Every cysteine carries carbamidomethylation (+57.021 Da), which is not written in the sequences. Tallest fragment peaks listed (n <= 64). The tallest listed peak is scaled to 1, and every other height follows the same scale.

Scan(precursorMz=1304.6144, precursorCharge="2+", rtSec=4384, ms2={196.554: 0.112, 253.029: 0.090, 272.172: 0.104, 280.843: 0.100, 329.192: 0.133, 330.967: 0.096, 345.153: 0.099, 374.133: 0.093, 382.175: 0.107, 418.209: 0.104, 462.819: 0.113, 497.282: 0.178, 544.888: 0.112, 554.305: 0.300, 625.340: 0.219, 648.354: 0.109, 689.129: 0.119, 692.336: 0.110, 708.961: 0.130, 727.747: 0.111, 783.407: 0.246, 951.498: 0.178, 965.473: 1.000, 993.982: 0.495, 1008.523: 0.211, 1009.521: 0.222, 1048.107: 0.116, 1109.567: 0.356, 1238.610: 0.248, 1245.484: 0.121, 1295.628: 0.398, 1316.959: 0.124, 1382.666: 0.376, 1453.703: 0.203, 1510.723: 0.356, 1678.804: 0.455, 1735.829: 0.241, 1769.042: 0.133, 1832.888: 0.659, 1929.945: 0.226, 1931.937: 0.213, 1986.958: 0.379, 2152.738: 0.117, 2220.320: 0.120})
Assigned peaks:
272.172,y2 +PR
329.192,y3 +G
497.282,y5 +PA
554.305,y6 +G
625.340,y7 +A
783.407,y9 +GT
951.498,y11 +PA
1008.523,y12 +G
1109.567,y13 +T
1238.610,y14 +E
1295.628,y15 +G
1382.666,y16 +S
1453.703,y17 +A
1510.723,y18 +G
1678.804,y20 +PA
1735.829,y21 +G
1832.888,y22 +P
1929.945,y23 +P
965.473,y23^2
1986.958,y24 +G
993.982,y24^2
345.153,b4-H2O
1009.521,y12 13C
Candidates, best first:
1. GFTGMQGPPGPAGASGETGPAGTAGPAGPR (99%)
Modifications: none
Elemental formula: C110H170N34O38S
Theoretical neutral mass: 2607.2136 Da
Share of listed intensity explained: 75%
Organism: Sparus aurata

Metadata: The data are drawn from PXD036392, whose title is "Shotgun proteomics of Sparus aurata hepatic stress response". The sample material stems from Sparus aurata. Label-free shotgun proteomics of gilthead seabream liver to characterise the hepatic stress response. Three separate trials (overcrowding, repeated net handling with air exposure, and hypoxia) each compared a control group with a challenged group in triplicate tanks, with two fish sampled per tank. Conditions of this sample: material: liver; trial: net handling; time: 45 days. The sample was digested using trypsin. The instrument in this experiment was Q Exactive.